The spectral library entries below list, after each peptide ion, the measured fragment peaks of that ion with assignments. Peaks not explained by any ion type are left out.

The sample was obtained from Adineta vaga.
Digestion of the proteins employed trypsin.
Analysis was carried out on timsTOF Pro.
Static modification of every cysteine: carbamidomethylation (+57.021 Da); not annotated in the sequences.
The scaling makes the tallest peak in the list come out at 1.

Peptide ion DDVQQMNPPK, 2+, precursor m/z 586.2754
244.166; 0.14 y_2 | 257.125; 0.06 QQ internal | 330.130; 0.20 b_3
341.219; 1.00 y_3 | 438.241; 0.14 y_4-17 | 455.263; 0.13 y_4
458.188; 0.14 b_4 | 471.249; 0.10 y_8^2+ | 568.231; 0.07 b_5-18
577.756; 0.04 precursor-17^2+ | 697.337; 0.10 y_6-17 | 714.360; 0.60 y_6
717.290; 0.07 b_6 | 813.322; 0.04 b_7-18 | 825.396; 0.52 y_7-17
842.418; 0.68 y_7 | 941.495; 0.08 y_8
How sure: high, 99%

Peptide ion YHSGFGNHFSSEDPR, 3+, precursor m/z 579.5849
254.162; 0.05 y_2-18 | 255.145; 0.11 y_2-17 | 272.172; 1.00 y_2
273.135; 0.12 a_2 | 301.130; 0.25 b_2 | 388.162; 0.11 b_3
450.691; 0.08 b_8^2+ | 486.209; 0.06 NHFS internal | 515.223; 0.06 b_9-18^2+
690.307; 0.24 y_6 | 718.813; 0.31 y_13^2+ | 724.286; 0.14 b_13-18^2+
724.783; 0.14 b_13-17^2+ | 725.288; 0.15 b_13-17^2+ M+1 | 733.293; 0.49 b_13^2+
735.324; 0.06 a_7 | 745.303; 0.08 b_7-18 | 763.315; 0.17 b_7
837.370; 0.20 y_7 | 900.377; 0.08 b_8
How sure: high, 99%

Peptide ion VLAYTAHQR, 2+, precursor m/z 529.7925
286.150; 0.03 y_2-17 | 379.194; 0.03 y_6-18^2+ | 414.705; 0.03 y_7-18^2+
440.241; 0.08 y_3 | 480.259; 0.09 y_8^2+ | 480.757; 0.10 y_8^2+ M+1
511.274; 0.26 y_4 | 594.312; 0.03 y_5-18 | 595.302; 0.03 y_5-17
612.323; 0.34 y_5 | 758.360; 0.04 y_6-17 | 775.386; 0.38 y_6
828.416; 0.03 y_7-18 | 829.398; 0.07 y_7-17 | 846.422; 1.00 y_7
941.496; 0.03 y_8-18 | 959.507; 0.11 y_8
How sure: high, 99%

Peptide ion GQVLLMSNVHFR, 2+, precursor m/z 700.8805
267.145; 0.09 b_3-18 | 285.156; 0.31 b_3 | 322.187; 0.11 y_2
370.244; 0.05 a_4 | 398.242; 0.17 b_4 | 442.223; 0.06 y_3-17
459.249; 0.15 y_3 | 494.298; 0.06 b_5-17 | 502.260; 0.07 y_8^2+
558.317; 0.20 y_4 | 608.339; 0.06 y_10^2+ | 642.366; 0.11 b_6
672.361; 0.29 y_5 | 759.389; 0.86 y_6 | 873.411; 0.14 y_7-17
890.429; 0.88 y_7 | 1003.512; 1.00 y_8 | 1116.598; 0.49 y_9
1215.667; 0.15 y_10
How sure: high, 99%